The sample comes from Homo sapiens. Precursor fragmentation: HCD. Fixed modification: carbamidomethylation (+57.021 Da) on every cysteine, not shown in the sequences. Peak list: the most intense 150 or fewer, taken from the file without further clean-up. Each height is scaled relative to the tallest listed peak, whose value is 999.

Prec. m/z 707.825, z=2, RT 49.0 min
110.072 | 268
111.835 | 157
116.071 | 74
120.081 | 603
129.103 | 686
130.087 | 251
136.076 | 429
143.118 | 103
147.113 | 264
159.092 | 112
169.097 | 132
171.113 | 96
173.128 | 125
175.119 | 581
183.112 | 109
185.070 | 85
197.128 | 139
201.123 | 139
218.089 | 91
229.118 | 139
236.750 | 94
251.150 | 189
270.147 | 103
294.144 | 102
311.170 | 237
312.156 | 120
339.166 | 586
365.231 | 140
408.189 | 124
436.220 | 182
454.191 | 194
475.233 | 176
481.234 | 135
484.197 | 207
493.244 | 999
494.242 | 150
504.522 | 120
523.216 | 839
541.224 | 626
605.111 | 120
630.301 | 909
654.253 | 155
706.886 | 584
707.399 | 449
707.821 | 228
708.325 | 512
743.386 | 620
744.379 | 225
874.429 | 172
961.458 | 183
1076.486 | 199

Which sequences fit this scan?
(-17.03)-QNLDSMLHGTGMK
Chance of being right: 99%

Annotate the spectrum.
147.11: y1 | 436.22: y4 | 493.24: y5 | 630.30: y6 | 743.39: y7 | 874.43: y8 | 961.46: y9 | 481.23: y9^2 | 1076.49: y10 | 339.17: b3 | 454.19: b4 | 541.22: b5 | 129.10: y1-18 | 130.09: y1-17 | 475.23: y5-18 | 523.22: b5-18 | 654.25: b6-18 | 311.17: a3 | 707.82: precursor^2 | 201.12: internal LD-28 | 229.12: internal LD | 251.15: internal LH | 110.07: imm H

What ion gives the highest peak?
What appears at m/z 493.244 is y5, namely the last 5 residues (GTGMK), charge 1+.

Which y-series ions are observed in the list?
y1, y4, y5, y6, y7, y8, y9 and y10.